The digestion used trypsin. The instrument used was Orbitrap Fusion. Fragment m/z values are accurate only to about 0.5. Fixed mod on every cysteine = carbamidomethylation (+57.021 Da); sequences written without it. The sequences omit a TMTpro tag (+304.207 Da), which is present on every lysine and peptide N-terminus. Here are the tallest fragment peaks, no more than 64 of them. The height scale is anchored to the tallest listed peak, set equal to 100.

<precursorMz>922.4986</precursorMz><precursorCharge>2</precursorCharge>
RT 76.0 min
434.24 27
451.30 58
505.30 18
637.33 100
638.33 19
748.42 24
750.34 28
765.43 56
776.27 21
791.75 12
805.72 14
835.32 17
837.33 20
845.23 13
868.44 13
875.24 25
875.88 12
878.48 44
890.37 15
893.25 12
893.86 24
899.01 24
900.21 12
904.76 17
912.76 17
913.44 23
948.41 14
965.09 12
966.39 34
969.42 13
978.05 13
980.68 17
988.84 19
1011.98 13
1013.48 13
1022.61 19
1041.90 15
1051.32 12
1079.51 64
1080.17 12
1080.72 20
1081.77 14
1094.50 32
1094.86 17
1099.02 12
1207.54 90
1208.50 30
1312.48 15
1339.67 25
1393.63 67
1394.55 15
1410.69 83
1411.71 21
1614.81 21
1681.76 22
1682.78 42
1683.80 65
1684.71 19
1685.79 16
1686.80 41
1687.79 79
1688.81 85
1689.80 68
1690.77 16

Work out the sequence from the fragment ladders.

The precursor is at m/z 922.4986, its charge is 2+, and its neutral mass is 1842.983 Da.

Here is the y series, read from the C-terminus and starting from water plus a proton (19.018):
y1 451.30: +432.28 = K(+304.21)
y2 637.33: +186.03 = W
y3 765.43: +128.10 = Q
y4 878.48: +113.05 = L/I
y6 1094.50: +216.02 = a mass that would fit D + T, or E + S
y 1339.67: +245.17 = a mass that would fit M + N
y 1410.69: +71.02 = A
How far from the last y ion to MH+? 433.30 = E with the terminal +304.21

b series from the N-terminal end, starting value H+ (1.007):
b1 434.24: +433.23 = E with the terminal +304.21
b2 505.30: +71.06 = A
b 750.34: +245.04 = a mass that would fit M + N
b 837.33: +86.99 = S
b 966.39: +129.06 = E
b 1079.51: +113.12 = L/I
b 1207.54: +128.03 = Q
b 1393.63: +186.09 = W
Step from the final b ion to the whole peptide (MH+ - H2O): 432.35 = K(+304.21)

These steps get as far as EA(245.04 Da)SELQWK, leaving the gaps open. L = Leu or Ile.

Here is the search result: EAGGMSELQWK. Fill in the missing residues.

245.04: GGM, 245.083 by calculation
Peptide mass: 1842.980 Da (calculated).

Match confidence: near certain
Identified fragments:
434.24  b1
451.30  y1
505.30  b2
637.33  y2
638.33  y2 M+1
748.42  y3-NH3
750.34  b5
765.43  y3
837.33  b6
878.48  y4
913.44  parent-H2O(2+)
948.41  b7-H2O
966.39  b7
1079.51  b8
1094.50  y6
1207.54  b9
1208.50  b9 M+1
1339.67  y9
1393.63  b10
1394.55  b10 M+1
1410.69  y10
1411.71  y10 M+1